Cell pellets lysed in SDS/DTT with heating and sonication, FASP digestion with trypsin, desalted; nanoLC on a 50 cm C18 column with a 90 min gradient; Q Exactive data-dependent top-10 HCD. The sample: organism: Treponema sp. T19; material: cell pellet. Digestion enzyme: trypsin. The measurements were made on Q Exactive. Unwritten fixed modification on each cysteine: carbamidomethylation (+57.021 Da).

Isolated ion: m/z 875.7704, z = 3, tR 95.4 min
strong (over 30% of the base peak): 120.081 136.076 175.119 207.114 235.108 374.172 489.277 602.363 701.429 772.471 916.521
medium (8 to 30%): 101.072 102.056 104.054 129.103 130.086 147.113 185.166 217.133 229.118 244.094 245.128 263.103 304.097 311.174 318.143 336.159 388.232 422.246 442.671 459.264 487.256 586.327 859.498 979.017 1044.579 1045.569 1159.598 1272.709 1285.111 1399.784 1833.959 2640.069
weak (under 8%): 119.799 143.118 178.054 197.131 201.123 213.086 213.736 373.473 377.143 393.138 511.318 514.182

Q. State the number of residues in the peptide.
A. Number of residues: 25.

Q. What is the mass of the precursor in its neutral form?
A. 2624.289 Da; that is (m/z − 1.00728) times 3.

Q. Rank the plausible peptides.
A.
1) SFTEPFEIVMGDIDGAGSAVITNVR (prob. 99%)

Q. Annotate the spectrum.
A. {"102.056": "imm(E)", "104.054": "imm(M)", "120.081": "imm(F)", "175.119": "y1", "201.123": "internal DI-CO", "207.114": "a2", "217.133": "internal PF-CO", "229.118": "internal DI", "235.108": "b2", "244.094": "internal DGA", "245.128": "internal PF", "304.097": "internal MGD", "318.143": "b3-H2O", "336.159": "b3", "374.172": "internal EPF", "388.232": "y3", "487.256": "internal PFEI", "489.277": "y4", "586.327": "internal PFEIV", "602.363": "y5", "701.429": "y6", "772.471": "y7", "859.498": "y8", "916.521": "y9", "1044.579": "y11", "1159.598": "y12", "1272.709": "y13"}

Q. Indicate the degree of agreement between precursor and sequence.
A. The theoretical m/z is 875.7670, which gives an error of +3.9 ppm.

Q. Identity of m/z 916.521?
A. mz=916.521; ion=y9; description=the last 9 residues (GSAVITNVR), charge 1+